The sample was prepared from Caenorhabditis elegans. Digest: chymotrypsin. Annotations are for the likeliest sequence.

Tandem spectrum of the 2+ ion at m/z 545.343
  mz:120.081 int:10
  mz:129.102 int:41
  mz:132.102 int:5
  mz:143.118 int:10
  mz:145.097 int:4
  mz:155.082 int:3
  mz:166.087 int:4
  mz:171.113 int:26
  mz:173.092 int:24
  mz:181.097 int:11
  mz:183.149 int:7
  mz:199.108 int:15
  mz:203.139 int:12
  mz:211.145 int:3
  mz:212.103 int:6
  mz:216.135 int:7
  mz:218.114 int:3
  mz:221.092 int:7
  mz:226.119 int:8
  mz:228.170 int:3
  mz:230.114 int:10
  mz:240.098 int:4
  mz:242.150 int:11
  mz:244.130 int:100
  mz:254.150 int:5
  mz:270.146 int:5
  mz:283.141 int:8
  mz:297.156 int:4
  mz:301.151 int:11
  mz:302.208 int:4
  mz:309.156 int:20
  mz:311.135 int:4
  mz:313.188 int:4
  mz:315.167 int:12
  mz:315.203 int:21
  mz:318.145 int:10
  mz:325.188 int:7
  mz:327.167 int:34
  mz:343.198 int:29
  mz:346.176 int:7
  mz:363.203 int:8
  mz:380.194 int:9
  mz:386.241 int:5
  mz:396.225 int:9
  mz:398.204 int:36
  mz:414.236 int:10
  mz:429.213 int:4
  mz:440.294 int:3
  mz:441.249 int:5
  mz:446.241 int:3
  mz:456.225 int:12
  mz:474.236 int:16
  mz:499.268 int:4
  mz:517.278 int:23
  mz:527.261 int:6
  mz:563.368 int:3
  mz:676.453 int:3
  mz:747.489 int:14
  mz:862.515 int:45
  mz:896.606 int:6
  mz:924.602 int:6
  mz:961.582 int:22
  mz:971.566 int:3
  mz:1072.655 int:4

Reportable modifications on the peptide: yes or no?
No.

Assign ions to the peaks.
y_1 166.087; y_4 563.368; y_5 676.453; y_6 747.489; y_7 862.515; y_8 961.582; b_2 228.170; b_3 343.198; b_4 414.236; b_8 924.602; b_2-NH3 211.145; b_3-H2O 325.188; b_4-H2O 396.225; b_4-NH3 2+ 199.108; a_3 315.203; a_4 386.241; a_8 896.606; imm(F) 120.081

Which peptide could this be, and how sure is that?
KVDAIRKIF, probability 0.99